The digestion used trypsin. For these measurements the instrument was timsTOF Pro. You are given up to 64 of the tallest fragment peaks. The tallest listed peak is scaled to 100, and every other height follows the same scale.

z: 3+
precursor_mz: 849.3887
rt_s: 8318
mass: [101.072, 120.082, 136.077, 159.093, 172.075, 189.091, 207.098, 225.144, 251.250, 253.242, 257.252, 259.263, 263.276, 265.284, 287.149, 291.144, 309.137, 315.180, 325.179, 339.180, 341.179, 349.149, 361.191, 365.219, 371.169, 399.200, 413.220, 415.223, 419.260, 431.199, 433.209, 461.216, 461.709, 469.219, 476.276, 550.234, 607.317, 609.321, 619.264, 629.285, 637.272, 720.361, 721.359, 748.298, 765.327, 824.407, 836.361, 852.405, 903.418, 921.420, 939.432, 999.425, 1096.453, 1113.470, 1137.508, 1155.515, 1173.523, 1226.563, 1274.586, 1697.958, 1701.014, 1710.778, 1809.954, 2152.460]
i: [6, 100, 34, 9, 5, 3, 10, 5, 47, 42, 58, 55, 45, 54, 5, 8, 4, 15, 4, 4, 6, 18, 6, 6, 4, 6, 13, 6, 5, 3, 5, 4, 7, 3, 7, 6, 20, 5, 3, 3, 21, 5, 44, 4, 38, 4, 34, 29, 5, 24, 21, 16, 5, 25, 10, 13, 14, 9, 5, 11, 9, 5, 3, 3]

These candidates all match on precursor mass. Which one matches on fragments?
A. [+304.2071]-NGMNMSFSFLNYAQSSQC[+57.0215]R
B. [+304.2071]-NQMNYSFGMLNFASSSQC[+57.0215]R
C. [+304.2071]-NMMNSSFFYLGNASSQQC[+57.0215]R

Choice A ([+304.2071]-NGMNMSFSFLNYAQSSQC[+57.0215]R).

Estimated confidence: 99%
Fragment matches: 550.234 is y4, 637.272 is y5, 765.327 is y6, 836.361 is y7, 999.425 is y8, 1113.470 is y9, 1226.563 is y10, 419.260 is b1, 476.276 is b2, 607.317 is b3, 721.359 is b4, 852.405 is b5, 939.432 is b6, 1173.523 is b8, 1710.778 is b12, 619.264 is y5-H2O, 748.298 is y6-NH3, 1096.453 is y9-NH3, 921.420 is b6-H2O, 1155.515 is b8-H2O, 824.407 is a5, 349.149 is int(NYA), 101.072 is Q immonium, 120.082 is F immonium, 136.077 is Y immonium